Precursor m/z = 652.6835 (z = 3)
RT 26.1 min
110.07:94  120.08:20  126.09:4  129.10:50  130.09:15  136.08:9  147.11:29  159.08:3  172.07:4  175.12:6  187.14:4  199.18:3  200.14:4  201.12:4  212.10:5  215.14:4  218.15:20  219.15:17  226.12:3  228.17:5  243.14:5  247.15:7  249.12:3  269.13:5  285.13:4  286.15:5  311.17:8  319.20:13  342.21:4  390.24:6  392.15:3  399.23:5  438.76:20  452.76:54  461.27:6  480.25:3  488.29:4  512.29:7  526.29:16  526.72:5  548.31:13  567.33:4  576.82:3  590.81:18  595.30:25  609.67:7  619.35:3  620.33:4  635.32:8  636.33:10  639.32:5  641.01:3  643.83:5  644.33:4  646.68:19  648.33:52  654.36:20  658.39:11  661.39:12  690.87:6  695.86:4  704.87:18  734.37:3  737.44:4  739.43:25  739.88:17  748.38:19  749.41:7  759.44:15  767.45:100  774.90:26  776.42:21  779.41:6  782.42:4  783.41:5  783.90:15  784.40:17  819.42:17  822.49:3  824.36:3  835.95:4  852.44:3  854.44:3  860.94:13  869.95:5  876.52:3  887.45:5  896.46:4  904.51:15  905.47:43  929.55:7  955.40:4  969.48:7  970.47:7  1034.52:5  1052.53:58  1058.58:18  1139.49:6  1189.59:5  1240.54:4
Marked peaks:
147.11 y1
218.15 y2
319.20 y3
390.24 y4
461.27 y5
548.31 y6
661.39 y7
776.42 y8
905.47 y9
1052.53 y10
1189.59 y11
595.30 y11^2
779.41 y15^2
835.95 y16^2
609.67 y17^3
286.15 b2
399.23 b3
567.33 b5
654.36 b6
767.45 b7
904.51 b8
452.76 b8^2
526.29 b9^2
590.81 b10^2
648.33 b11^2
704.87 b12^2
748.38 b13^2
783.90 b14^2
819.42 b15^2
869.95 b16^2
129.10 y1-H2O
130.09 y1-NH3
200.14 y2-H2O
201.12 y2-NH3
887.45 y9-H2O
1034.52 y10-H2O
269.13 b2-NH3
639.32 b11-H2O^2
695.86 b12-H2O^2
774.90 b14-H2O^2
860.94 b16-H2O^2
896.46 b17-H2O^2
646.68 p-H2O^3
159.08 int AS
285.13 int HF
392.15 int FED
110.07 imm(H)
120.08 imm(F)
784.40 b14^2 M+1
Rank 1: ERLPASLHFEDISAATAK
ID confidence: confident, 98%
Intensity explained: 74% | Backbone bonds with an ion: 16 of 17 | Organism: Nitratidesulfovibrio vulgaris

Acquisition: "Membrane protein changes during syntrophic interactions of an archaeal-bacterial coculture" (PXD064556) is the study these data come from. The study's record names Nitratidesulfovibrio vulgaris str. Hildenborough and Methanococcus maripaludis S2. The sample: material: whole cells; medium: CCMA medium, anaerobic, 37 °C; time: stationary phase. The proteins were cleaved with trypsin. Instrument: Orbitrap Exploris 480; fragmentation: HCD.